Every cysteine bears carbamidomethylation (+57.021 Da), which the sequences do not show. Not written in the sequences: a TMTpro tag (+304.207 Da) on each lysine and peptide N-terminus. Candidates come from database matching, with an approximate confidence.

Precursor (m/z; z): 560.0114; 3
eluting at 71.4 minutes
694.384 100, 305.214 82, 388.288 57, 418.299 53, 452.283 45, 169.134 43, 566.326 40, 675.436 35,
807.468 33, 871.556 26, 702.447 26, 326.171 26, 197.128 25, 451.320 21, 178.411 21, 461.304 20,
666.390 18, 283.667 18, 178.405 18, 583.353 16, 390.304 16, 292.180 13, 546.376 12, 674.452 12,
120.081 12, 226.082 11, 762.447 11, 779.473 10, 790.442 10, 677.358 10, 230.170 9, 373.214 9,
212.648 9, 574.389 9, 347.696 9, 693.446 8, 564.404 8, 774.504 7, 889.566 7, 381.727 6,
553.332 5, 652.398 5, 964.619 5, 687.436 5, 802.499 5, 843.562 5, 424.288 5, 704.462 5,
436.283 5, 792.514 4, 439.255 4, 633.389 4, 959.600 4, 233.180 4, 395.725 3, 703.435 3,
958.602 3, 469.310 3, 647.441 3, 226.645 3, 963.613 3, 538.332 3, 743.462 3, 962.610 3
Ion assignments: -
Peptide call: unknown
Measured neutral mass: 1677.012 Da

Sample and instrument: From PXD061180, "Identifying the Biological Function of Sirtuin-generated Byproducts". Sample: Homo sapiens. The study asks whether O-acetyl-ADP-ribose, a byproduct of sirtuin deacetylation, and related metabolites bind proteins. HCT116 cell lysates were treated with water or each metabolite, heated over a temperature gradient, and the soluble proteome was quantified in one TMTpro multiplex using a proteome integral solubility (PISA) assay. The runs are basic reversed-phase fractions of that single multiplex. Proteins were proteolysed with trypsin. Precursors were fragmented using HCD; instrument: Orbitrap Fusion Lumos.